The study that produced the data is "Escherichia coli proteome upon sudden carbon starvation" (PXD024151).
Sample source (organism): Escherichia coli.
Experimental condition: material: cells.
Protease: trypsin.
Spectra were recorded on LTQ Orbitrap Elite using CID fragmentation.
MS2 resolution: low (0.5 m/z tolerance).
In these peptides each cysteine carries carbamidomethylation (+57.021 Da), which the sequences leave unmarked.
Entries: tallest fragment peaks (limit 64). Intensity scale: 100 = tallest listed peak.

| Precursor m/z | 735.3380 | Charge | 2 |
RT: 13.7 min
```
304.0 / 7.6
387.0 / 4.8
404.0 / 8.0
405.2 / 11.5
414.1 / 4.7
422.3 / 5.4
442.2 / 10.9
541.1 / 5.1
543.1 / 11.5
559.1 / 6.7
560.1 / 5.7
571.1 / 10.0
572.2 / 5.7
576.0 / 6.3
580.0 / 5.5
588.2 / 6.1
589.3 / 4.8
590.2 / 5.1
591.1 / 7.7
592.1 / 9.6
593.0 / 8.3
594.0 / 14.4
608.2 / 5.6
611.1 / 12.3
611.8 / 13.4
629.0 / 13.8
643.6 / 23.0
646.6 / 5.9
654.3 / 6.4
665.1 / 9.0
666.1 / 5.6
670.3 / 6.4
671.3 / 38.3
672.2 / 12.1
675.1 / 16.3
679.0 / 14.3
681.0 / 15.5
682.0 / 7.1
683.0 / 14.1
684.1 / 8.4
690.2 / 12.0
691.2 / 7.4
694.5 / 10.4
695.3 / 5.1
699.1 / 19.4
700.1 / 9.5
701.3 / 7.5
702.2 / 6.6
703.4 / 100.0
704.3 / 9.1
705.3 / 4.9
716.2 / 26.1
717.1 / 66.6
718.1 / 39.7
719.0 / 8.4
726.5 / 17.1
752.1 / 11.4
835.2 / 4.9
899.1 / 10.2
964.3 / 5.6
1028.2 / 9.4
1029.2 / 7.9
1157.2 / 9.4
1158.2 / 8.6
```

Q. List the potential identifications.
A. IAKEEM[+15.9949]ATEM[+15.9949]ER
Certainty: firm

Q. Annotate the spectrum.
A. 726.5 is precursor-H2O++, 681.0 is y5+, 690.2 is a6+, 543.1 is a5+, 752.1 is y6+, 899.1 is y7+, 571.1 is b5+, 1157.2 is y9+, 1028.2 is y8+, 1158.2 is y9+ isotope, 304.0 is y2+, 682.0 is y5+ isotope, 580.0 is y4+, 414.1 is a4+

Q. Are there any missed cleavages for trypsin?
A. The chain stayed uncut after K3, which makes 1.